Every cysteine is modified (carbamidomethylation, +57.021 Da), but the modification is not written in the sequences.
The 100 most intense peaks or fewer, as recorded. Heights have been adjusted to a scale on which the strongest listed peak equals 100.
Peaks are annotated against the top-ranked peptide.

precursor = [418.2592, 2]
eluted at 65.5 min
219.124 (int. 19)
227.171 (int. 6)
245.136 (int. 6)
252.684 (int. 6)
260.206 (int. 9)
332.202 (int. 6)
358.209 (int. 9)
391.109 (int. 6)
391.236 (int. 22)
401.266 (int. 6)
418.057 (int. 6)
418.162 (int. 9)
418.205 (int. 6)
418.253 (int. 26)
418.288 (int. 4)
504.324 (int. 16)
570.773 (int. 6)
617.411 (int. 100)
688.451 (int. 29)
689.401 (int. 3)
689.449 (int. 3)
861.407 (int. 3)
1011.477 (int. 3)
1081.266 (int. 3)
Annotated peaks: 391.236 -> y3; 504.324 -> y4; 617.411 -> y5; 688.451 -> y6; 332.202 -> b3; 689.401 -> b6; 245.136 -> int IM; 689.449 -> y6 isotope
Proposed peptide: FALIMIK [very strong]
Modifications: none
Elemental formula: C41H70N8O8S
Monoisotopic mass: 834.5037 Da
Error: +0.1 ppm
Bonds covered: 5 of 6
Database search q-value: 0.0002
Neutral mass: 834.504 Da
Order not fixed by the main ion series: M5-I6

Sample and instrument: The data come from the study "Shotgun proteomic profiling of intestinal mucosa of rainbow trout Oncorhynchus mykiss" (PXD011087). The sample was taken from Oncorhynchus mykiss. Peptides were produced with trypsin as the protease. MS/MS acquired on TripleTOF 5600.